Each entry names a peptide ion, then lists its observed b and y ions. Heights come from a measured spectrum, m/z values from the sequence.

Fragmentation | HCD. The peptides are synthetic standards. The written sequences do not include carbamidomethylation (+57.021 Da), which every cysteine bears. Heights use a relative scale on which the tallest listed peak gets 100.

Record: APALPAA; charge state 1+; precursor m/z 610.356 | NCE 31
169.097 56 b2
240.134 24 b3
353.218 20 b4
371.229 100 y4
442.266 7 y5
450.271 10 b5
521.308 22 b6
539.319 8 y6

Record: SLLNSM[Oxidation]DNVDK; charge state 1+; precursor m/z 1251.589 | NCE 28
201.123 7 b2
262.140 9 y2
361.208 10 y3
428.250 13 b4
475.251 100 y4
515.282 23 b5
590.278 55 y5
737.313 26 y6
777.345 18 b7
824.345 37 y7
891.388 25 b8
938.388 36 y8
990.456 45 b9
1051.472 45 y9
1105.483 21 b10

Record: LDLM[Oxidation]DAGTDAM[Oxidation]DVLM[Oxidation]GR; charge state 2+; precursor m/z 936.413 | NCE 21
232.140 86 y2
342.202 29 b3
379.176 71 y3
489.238 57 b4
492.260 86 y4
604.265 43 b5
675.302 71 b6
706.355 29 y6
732.323 29 b7
765.815 14 y14(2+)
822.357 29 y15(2+)
833.371 14 b8
853.391 29 y7
924.428 43 y8
948.398 14 b9
1039.455 43 y9
1140.502 29 y10
1197.524 100 y11
1268.561 29 y12
1383.588 29 y13

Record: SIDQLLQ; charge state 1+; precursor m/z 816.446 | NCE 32
147.076 47 y1
201.123 77 b2
260.160 33 y2
316.150 43 b3
373.245 6 y3
444.209 100 b4
557.293 81 b5
670.377 8 b6

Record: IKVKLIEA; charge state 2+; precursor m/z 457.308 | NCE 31
219.098 23 y2
242.186 28 b2
332.182 7 y3
341.255 41 b3
400.766 38 y7(2+)
412.784 13 b7(2+)
445.266 8 y4
469.350 15 b4
573.361 24 y5
582.434 36 b5
672.429 100 y6
695.518 22 b6
800.524 47 y7
824.560 12 b7